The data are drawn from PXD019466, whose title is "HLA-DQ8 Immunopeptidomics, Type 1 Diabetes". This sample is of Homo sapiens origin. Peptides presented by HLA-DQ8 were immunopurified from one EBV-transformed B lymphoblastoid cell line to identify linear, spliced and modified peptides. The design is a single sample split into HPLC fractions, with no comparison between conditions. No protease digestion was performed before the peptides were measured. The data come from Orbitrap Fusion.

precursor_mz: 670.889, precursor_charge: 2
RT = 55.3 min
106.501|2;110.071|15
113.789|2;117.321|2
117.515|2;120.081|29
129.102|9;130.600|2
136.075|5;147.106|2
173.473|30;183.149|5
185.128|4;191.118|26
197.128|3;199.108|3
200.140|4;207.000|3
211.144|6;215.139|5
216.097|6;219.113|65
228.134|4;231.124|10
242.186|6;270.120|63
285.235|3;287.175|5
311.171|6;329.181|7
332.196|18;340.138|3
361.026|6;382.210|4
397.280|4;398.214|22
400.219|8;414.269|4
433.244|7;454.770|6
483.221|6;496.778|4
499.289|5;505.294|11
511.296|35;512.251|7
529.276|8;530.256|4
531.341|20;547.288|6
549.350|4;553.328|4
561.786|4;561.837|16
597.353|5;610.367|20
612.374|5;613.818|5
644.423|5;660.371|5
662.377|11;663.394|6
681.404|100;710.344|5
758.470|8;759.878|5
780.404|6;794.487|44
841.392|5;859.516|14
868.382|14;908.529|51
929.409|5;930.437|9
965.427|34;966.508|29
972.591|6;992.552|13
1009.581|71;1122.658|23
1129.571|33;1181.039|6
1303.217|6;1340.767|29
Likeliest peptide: FALTNIAVLKHN
Chance of being right: 99%
Could also be: n/a
Modified residues: none
Share of listed intensity explained: 68%
Cleavages seen: 10 of 11
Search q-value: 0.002
Source protein: HLA class II histocompatibility antigen, DQ alpha 1 chain (HLA-DQA1, P01909)
Residues: 83-94
Residues the ladder does not order: H11-N12
Peaks accounted for: immonium H at 110.071, immonium F at 120.081, int AL at 185.128, a2 at 191.118, int LT-H2O at 197.128, int NI-CO at 200.140, int LT at 215.139, int TN at 216.097, b2 at 219.113, int NI at 228.134, int LK at 242.186, y2 at 270.120, int LTN-H2O at 311.171, int LTN at 329.181, b3 at 332.196, int IAVL at 397.280, y3 at 398.214, int ALTN at 400.219, b4 at 433.244, y8++ at 454.770, y9-NH3++ at 496.778, y9++ at 505.294, y4 at 511.296, b5-H2O at 529.276, b5-NH3 at 530.256, b5 at 547.288, y10++ at 561.837, y11++ at 597.353, y5 at 610.367, b6 at 660.371, precursor-NH3++ at 662.377, y6 at 681.404, y7 at 794.487, y8 at 908.529, y9-NH3 at 992.552, y9 at 1009.581, y10 at 1122.658, precursor at 1340.767